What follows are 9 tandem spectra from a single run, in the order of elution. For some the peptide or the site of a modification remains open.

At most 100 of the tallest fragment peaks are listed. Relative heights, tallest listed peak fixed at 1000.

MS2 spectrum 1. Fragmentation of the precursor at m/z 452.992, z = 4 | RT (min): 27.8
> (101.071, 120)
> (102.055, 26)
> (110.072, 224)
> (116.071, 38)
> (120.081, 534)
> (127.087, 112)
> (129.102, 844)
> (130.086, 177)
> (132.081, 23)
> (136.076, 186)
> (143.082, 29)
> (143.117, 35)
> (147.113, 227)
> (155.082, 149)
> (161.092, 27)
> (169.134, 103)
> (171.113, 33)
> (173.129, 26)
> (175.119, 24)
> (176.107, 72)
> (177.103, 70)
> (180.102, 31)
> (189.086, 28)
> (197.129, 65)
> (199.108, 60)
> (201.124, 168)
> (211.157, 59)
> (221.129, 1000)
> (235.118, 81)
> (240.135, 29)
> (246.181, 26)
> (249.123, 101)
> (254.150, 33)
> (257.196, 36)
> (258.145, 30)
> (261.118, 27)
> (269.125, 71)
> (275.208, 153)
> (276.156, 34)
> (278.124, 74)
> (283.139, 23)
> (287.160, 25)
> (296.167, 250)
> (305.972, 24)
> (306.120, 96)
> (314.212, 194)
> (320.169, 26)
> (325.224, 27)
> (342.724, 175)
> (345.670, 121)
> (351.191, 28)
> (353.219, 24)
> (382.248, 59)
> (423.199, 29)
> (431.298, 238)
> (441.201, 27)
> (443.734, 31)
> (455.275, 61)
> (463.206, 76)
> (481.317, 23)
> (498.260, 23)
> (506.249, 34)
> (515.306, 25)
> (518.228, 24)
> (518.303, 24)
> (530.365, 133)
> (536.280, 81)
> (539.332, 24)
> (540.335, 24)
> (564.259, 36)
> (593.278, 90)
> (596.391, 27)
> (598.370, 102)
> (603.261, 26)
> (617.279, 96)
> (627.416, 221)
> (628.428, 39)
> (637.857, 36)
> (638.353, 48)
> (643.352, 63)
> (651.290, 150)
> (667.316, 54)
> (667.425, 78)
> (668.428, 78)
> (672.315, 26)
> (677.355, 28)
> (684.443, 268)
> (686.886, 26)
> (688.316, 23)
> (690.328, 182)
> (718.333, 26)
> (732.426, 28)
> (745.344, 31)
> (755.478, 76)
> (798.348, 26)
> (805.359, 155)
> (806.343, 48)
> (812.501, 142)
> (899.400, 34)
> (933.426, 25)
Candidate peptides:
1) TFSTPHGGGGPGAGPVGVKK selected as M+1, 99%
Assignments:
110.072 immonium H
120.081 immonium F
127.087 internal GP-CO
129.102 y1-H2O
130.086 y1-NH3
147.113 y1
155.082 internal GP
161.092 internal ST-CO
169.134 internal PV-CO
171.113 internal TP-CO
189.086 internal ST
197.129 internal PV
199.108 internal TP
221.129 a2
235.118 internal PH
249.123 b2
254.150 internal GPV
257.196 y2-H2O
269.125 internal GGGP
275.208 y2
283.139 internal GPGA
314.212 y6++
342.724 y7++
353.219 internal PVGV
423.199 internal STPH
431.298 y4
441.201 b10-H2O++
455.275 y10++
463.206 internal PHGGGG
481.317 internal PVGVK
530.365 y5
627.416 y6
637.857 y15++
638.353 y15++ isotope
684.443 y7
755.478 y8
812.501 y9
899.400 b10

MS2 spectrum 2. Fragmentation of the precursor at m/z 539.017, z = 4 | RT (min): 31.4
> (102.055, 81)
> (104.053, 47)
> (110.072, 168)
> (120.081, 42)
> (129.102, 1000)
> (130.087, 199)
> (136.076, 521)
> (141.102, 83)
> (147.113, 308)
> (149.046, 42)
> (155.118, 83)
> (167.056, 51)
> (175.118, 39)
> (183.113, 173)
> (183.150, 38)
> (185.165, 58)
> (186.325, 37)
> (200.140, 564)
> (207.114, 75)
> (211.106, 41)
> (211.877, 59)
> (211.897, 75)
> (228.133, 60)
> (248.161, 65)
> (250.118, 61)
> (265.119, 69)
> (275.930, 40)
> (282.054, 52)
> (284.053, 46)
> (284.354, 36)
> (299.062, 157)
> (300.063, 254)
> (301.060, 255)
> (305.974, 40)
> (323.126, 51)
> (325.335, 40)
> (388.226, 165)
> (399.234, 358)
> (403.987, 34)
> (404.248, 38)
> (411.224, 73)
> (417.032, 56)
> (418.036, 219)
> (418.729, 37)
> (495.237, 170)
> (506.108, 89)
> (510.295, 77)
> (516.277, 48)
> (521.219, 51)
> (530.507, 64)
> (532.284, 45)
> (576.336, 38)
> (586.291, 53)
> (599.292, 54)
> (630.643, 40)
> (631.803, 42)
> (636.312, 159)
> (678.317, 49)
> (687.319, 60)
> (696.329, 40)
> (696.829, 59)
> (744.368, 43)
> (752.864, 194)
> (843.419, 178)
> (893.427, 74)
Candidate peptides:
1) NLEYKIEEENDHKVYTK selected as M+1, 90%
2) N[Deamidated]LEYKIEEENDHKVYTK, 5%
Assignments for the first candidate:
102.055 immonium E
110.072 immonium H
129.102 y1-H2O
130.087 y1-NH3
136.076 immonium Y
147.113 y1
200.140 a2
211.106 b2-NH3
228.133 b2
248.161 y2
388.226 y6++
411.224 y3
510.295 y4
599.292 y14+++
631.803 b10++
687.319 y11-H2O++
696.329 y11++
696.829 y11++ isotope
744.368 y12-NH3++
752.864 y12++

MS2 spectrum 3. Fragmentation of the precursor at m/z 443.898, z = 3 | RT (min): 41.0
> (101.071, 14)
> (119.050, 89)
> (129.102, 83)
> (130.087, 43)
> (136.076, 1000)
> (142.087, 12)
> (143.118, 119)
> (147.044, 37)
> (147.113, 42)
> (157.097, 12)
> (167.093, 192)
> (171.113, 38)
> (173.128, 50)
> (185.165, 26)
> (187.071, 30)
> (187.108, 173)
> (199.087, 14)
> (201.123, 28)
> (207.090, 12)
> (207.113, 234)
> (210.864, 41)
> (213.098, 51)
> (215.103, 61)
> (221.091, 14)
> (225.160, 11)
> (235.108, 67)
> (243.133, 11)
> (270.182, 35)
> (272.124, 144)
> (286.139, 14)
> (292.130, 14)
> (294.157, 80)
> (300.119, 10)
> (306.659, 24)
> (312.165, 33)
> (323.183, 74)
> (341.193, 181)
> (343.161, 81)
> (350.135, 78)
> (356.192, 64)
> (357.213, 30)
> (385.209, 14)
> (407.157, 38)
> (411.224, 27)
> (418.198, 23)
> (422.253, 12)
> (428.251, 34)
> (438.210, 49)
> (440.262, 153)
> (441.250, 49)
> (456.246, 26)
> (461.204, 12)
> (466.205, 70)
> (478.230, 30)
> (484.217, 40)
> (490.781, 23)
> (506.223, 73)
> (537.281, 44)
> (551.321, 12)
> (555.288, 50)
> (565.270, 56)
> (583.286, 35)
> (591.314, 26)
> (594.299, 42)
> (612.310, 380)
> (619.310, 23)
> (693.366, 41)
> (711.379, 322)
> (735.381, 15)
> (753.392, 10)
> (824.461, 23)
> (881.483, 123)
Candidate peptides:
1) YADVGIVGDVH[Carbamidomethyl]K, 90%
Assignments:
129.102 y1-H2O
130.087 y1-NH3
136.076 immonium Y
143.118 internal GI-CO
147.113 y1
157.097 internal VG
171.113 internal GI
187.071 internal AD
187.108 internal DV-CO
207.113 a2
215.103 internal DV
235.108 b2
270.182 internal VGI
272.124 internal DVG
286.139 internal ADV
294.157 internal VH[Carbamidomethyl]
306.659 y5++
323.183 y2-H2O
341.193 y2
343.161 internal ADVG
350.135 b3
356.192 y6++
385.209 internal DVGI
422.253 y3-H2O
440.262 y3
441.250 y8++
466.205 internal GDVH[Carbamidomethyl]
478.230 a5
490.781 y9++
506.223 b5
537.281 y4-H2O
555.288 y4
583.286 b11-H2O++
591.314 a6
594.299 y5-H2O
612.310 y5
619.310 b6
693.366 y6-H2O
711.379 y6
824.461 y7
881.483 y8

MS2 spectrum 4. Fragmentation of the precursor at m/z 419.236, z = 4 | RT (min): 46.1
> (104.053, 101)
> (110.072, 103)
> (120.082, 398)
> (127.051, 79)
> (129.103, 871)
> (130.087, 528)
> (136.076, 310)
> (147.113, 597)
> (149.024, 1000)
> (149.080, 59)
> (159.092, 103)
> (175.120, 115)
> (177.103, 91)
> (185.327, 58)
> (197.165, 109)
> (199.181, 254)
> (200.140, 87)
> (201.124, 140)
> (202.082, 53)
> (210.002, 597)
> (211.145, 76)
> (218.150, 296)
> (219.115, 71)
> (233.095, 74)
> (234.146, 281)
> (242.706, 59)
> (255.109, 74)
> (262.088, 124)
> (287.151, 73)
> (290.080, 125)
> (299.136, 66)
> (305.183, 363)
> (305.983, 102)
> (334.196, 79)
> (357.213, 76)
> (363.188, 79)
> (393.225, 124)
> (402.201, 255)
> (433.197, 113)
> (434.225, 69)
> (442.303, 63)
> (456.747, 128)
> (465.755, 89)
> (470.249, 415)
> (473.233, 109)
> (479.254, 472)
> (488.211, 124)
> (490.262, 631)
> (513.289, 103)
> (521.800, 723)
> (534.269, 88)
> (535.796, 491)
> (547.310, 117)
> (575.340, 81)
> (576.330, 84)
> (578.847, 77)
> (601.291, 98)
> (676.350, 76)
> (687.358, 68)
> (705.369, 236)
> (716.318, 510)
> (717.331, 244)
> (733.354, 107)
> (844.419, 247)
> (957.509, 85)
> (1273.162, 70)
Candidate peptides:
1) SDREIDKILIANSAK selected as M+1, 99%
Assignments:
129.103 y1-H2O
130.087 y1-NH3
147.113 y1
200.140 y2-H2O
201.124 y2-NH3
218.150 y2
305.183 y3
357.213 internal IDK
402.201 y4-NH3
470.249 b8-H2O++
473.233 y5-NH3
479.254 b8++
488.211 b4
490.262 y5
535.796 b9++
601.291 b5
716.318 b6
844.419 b7
957.509 b8

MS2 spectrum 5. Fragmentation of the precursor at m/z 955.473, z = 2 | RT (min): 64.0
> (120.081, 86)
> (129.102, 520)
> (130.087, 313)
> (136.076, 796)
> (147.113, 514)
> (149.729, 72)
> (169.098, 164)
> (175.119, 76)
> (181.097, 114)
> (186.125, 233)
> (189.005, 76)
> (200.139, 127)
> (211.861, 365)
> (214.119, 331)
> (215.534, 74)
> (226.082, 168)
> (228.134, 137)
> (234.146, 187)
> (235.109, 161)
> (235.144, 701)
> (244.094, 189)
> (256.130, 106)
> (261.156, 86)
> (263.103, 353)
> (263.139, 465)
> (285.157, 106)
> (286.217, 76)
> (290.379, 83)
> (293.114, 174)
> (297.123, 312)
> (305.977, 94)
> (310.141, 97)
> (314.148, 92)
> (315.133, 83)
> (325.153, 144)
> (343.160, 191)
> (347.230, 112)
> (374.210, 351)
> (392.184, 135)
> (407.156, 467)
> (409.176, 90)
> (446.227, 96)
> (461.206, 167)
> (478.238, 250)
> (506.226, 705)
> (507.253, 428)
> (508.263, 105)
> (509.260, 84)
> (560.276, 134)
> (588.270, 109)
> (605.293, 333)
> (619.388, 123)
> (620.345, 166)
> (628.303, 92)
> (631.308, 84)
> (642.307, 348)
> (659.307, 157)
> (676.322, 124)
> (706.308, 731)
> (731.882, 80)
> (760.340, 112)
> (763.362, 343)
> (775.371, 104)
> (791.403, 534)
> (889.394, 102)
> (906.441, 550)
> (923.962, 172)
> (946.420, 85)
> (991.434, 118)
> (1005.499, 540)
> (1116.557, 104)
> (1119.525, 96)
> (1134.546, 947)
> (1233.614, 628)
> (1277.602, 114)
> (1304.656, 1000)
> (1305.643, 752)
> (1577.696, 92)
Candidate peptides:
1) VYENVAVEVDGNIC[Carbamidomethyl]TVK selected as M+1, 99%
Assignments:
129.102 y1-H2O
130.087 y1-NH3
136.076 immonium Y
147.113 y1
186.125 internal NV-CO
200.139 internal NI-CO
214.119 internal NV
226.082 internal EN-H2O
228.134 internal NI
235.144 a2
244.094 internal EN
263.139 b2
285.157 internal NVA
293.114 internal YE
325.153 internal ENV-H2O
343.160 internal ENV
347.230 y3
392.184 b3
407.156 internal YEN
506.226 b4
507.253 y4
588.270 b5-NH3
605.293 b5
620.345 y5
659.307 b6-NH3
676.322 b6
791.403 y7
889.394 y8-NH3
906.441 y8
1005.499 y9
1134.546 y10
1233.614 y11
1304.656 y12

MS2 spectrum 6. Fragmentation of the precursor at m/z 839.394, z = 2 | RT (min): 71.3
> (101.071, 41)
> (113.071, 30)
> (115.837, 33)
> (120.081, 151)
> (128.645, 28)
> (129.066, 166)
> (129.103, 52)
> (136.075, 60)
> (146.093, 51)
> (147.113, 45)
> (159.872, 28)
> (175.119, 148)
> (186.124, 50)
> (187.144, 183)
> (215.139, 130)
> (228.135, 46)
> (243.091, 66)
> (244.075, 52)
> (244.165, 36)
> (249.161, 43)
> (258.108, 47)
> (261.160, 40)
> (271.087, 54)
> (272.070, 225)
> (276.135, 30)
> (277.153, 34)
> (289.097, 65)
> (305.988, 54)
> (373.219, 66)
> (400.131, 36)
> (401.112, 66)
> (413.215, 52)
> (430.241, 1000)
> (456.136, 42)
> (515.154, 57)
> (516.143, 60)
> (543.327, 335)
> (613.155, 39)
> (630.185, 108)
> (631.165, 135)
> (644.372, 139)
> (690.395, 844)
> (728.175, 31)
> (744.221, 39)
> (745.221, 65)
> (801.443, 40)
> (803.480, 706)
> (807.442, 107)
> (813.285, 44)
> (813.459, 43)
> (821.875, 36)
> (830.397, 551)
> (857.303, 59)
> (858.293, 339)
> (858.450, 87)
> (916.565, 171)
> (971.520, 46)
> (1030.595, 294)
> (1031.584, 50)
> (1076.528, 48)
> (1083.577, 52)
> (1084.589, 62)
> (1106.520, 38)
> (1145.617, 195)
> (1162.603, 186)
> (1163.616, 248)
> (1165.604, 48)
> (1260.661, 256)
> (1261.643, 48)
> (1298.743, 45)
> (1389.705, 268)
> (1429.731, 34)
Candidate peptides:
1) QC[Carbamidomethyl]EDN[Deamidated]NIIFIGPTR, 90%
2) QC[Carbamidomethyl]EDNN[Deamidated]IIFIGPTR, 10%
Assignments for the first candidate:
101.071 a1
120.081 immonium F
175.119 y1
228.135 internal NI
261.160 internal IF
271.087 b2-H2O
272.070 b2-NH3
289.097 b2
373.219 y3
400.131 b3-H2O
401.112 b3-NH3
413.215 y4-NH3
430.241 y4
515.154 b4-H2O
516.143 b4-NH3
543.327 y5
630.185 b5-H2O
631.165 b5-NH3
690.395 y6
744.221 b6-H2O
803.480 y7
830.397 parent-H2O++
857.303 b7-H2O
858.293 b7-NH3
916.565 y8
1260.661 y11
1389.705 y12

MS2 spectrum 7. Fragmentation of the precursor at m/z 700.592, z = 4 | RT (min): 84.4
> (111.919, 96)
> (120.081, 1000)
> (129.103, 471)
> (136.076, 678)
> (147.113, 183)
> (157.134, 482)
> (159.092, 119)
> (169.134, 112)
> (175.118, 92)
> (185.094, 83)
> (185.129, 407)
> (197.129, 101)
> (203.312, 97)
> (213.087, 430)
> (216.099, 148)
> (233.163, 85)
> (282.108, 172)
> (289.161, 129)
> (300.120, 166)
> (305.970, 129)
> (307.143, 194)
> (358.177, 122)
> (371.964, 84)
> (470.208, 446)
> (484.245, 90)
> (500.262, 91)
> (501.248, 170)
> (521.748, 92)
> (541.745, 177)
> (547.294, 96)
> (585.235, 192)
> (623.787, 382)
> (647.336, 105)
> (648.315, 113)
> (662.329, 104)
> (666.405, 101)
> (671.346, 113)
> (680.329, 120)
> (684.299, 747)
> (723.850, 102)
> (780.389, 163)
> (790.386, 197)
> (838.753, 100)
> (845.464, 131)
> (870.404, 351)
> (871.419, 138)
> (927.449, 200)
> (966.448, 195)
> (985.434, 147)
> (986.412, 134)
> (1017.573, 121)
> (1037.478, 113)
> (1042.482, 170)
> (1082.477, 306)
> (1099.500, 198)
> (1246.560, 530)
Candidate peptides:
1) LDKDNIIEEGKNLSFPDSVVDYC[Carbamidomethyl]K selected as M+1, 45%
2) LDKDNIIEEGKN[Deamidated]LSFPDSVVDYC[Carbamidomethyl]K, 25%
3) LDKDN[Deamidated]IIEEGKNLSFPDSVVDYC[Carbamidomethyl]K, 20%
Assignments for the first candidate:
120.081 immonium F
129.103 y1-H2O
136.076 immonium Y
147.113 y1
282.108 internal PDS-H2O
300.120 internal PDS
307.143 y2
470.208 y3
541.745 y9++
585.235 y4
684.299 y5
870.404 y7
985.434 y8
1082.477 y9

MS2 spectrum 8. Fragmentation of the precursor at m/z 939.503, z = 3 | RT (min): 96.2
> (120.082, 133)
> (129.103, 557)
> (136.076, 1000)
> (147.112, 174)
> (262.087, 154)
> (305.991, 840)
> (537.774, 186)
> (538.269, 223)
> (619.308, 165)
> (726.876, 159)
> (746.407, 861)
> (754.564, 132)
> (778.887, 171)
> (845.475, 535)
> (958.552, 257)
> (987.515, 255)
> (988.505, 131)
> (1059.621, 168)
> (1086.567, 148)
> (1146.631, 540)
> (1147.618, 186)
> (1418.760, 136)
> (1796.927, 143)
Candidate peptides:
1) QGHLNDIGGISYITSLSTIVPTTSNVK selected as M+1, 90%
Assignments:
129.103 y1-H2O
136.076 immonium Y
147.112 y1
537.774 b11-H2O++
538.269 b11-NH3++
619.308 b12-H2O++
746.407 y7
778.887 b15++
845.475 y8
958.552 y9
987.515 b10-H2O
1059.621 y10
1146.631 y11

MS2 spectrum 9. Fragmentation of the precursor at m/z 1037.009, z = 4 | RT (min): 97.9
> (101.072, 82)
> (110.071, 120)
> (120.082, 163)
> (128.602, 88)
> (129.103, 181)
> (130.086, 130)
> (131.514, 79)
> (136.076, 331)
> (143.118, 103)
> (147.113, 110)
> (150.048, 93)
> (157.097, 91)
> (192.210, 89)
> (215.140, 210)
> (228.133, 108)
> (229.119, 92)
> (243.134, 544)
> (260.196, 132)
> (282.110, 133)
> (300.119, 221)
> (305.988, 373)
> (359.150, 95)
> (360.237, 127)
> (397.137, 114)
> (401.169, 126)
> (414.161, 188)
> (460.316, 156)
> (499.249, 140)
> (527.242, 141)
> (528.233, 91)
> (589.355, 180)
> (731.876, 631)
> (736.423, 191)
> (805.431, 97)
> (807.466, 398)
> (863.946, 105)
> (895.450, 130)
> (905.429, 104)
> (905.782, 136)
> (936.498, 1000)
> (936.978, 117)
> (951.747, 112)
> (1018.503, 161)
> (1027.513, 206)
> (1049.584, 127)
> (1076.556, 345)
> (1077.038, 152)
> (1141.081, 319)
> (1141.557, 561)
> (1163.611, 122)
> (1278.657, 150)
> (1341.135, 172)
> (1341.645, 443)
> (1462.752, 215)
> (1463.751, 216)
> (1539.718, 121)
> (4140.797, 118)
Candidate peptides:
1) IEIEAPYHELTN[Deamidated]AGHITYVELDGDPSDNLEAFETVIK selected as M+1, 90%
Assignments:
110.071 immonium H
120.082 immonium F
129.103 y1-H2O
130.086 y1-NH3
136.076 immonium Y
147.113 y1
215.140 a2
228.133 internal NL
229.119 internal VE
243.134 b2
260.196 y2
282.110 internal DPS-H2O
300.119 internal DPS
401.169 internal LDGD
414.161 internal PSDN
460.316 y4
589.355 y5
731.876 y13++
736.423 y6
807.466 y7
895.450 b16++
936.498 y8
936.978 b17-H2O++
1018.503 b18-H2O++
1027.513 b18++
1049.584 y9
1077.038 b19++
1141.557 b20++
1163.611 y10
1278.657 y11
1341.645 b24++
1462.752 y13
1463.751 y13 isotope
1539.718 b14

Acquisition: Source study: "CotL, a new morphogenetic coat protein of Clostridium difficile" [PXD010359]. The sample is from Clostridioides difficile 630. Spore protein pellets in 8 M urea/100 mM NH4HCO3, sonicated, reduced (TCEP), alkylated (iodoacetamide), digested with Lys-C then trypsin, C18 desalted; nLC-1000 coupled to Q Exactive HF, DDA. The sample: strain: 630; material: spores; extract: total spore proteins, urea 8 M. Cleaved with trypsin. Spectra were recorded on Q Exactive HF using HCD fragmentation.